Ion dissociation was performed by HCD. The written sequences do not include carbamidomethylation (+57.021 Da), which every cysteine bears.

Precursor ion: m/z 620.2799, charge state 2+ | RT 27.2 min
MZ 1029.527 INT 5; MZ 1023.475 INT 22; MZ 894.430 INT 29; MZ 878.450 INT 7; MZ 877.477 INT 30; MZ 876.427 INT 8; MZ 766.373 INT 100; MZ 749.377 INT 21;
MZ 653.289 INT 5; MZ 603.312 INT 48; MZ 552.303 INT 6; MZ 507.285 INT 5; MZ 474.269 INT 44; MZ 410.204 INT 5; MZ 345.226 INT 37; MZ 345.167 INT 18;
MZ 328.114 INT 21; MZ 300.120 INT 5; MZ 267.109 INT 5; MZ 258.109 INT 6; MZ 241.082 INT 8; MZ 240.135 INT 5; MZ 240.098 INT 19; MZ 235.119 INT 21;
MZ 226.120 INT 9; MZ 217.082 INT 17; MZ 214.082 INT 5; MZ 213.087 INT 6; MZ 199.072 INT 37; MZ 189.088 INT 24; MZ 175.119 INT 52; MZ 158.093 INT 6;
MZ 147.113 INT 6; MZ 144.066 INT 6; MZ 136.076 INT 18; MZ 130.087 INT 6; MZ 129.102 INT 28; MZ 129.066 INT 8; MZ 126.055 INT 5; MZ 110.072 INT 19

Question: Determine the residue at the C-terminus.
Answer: Arginine, R.

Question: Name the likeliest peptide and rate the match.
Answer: DTEQYEEAVR - confident

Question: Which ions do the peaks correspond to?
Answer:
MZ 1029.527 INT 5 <n/a>; MZ 1023.475 INT 22 <y8>; MZ 894.430 INT 29 <y7>; MZ 878.450 INT 7 <n/a>; MZ 877.477 INT 30 <n/a>; MZ 876.427 INT 8 <y7-H2O>; MZ 766.373 INT 100 <y6>; MZ 749.377 INT 21 <n/a>;
MZ 653.289 INT 5 <n/a>; MZ 603.312 INT 48 <y5>; MZ 552.303 INT 6 <n/a>; MZ 507.285 INT 5 <n/a>; MZ 474.269 INT 44 <y4>; MZ 410.204 INT 5 <n/a>; MZ 345.226 INT 37 <y3>; MZ 345.167 INT 18 <n/a>;
MZ 328.114 INT 21 <b3-H2O>; MZ 300.120 INT 5 <n/a>; MZ 267.109 INT 5 <n/a>; MZ 258.109 INT 6 <EQ internal>; MZ 241.082 INT 8 <n/a>; MZ 240.135 INT 5 <n/a>; MZ 240.098 INT 19 <EQ-H2O internal>; MZ 235.119 INT 21 <n/a>;
MZ 226.120 INT 9 <n/a>; MZ 217.082 INT 17 <b2>; MZ 214.082 INT 5 <n/a>; MZ 213.087 INT 6 <n/a>; MZ 199.072 INT 37 <b2-H2O>; MZ 189.088 INT 24 <a2>; MZ 175.119 INT 52 <y1>; MZ 158.093 INT 6 <y1-NH3>;
MZ 147.113 INT 6 <n/a>; MZ 144.066 INT 6 <n/a>; MZ 136.076 INT 18 <imm Y>; MZ 130.087 INT 6 <n/a>; MZ 129.102 INT 28 <n/a>; MZ 129.066 INT 8 <n/a>; MZ 126.055 INT 5 <n/a>; MZ 110.072 INT 19 <n/a>

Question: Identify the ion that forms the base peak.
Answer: You are looking at y6 at m/z 766.373, which corresponds to the last 6 residues (YEEAVR), charge 1+.